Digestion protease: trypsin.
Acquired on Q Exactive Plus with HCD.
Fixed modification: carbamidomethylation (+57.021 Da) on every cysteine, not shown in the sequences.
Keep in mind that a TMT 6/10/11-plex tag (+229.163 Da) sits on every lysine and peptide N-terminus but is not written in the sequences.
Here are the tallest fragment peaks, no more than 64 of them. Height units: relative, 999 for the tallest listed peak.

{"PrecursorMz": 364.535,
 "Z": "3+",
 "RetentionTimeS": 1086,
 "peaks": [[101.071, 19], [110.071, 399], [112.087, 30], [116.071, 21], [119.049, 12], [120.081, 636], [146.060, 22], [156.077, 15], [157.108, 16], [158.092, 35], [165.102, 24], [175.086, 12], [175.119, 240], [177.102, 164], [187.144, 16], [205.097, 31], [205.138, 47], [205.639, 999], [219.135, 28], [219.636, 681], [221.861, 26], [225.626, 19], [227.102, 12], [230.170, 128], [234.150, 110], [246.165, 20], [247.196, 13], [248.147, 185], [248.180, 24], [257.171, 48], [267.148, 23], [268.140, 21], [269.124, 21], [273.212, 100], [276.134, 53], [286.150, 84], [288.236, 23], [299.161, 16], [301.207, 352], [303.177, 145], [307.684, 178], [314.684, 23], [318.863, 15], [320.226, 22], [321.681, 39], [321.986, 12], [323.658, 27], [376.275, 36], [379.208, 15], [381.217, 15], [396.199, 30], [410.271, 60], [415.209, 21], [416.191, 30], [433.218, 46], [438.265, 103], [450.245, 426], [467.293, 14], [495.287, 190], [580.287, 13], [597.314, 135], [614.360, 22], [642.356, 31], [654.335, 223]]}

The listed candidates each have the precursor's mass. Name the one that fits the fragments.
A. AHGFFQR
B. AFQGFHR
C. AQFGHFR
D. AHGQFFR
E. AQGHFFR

A
Match counts for b and y ions: 15 for A, 3 for B, 3 for C, 10 for D and 3 for E.

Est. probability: 0.99
Peak identities: [(219.636, "b2++"), (120.081, "immonium F"), (450.245, "y3"), (110.071, "immonium H"), (301.207, "b1"), (175.119, "y1"), (654.335, "y5"), (495.287, "b3"), (248.147, "b3++"), (177.102, "internal-GF-CO"), (303.177, "y2"), (597.314, "y4"), (230.170, "cleaved tag"), (438.265, "b2"), (273.212, "a1"), (286.150, "y2-NH3"), (410.271, "a2"), (276.134, "internal-FQ"), (433.218, "y3-NH3"), (321.681, "b4++"), (158.092, "y1-NH3"), (642.356, "b4"), (205.097, "internal-GF"), (396.199, "y6++"), (112.087, "immonium R-NH3"), (614.360, "a4"), (101.071, "immonium Q"), (225.626, "y3++"), (157.108, "y1-H2O"), (299.161, "y4++"), (467.293, "a3"), (580.287, "y4-NH3")]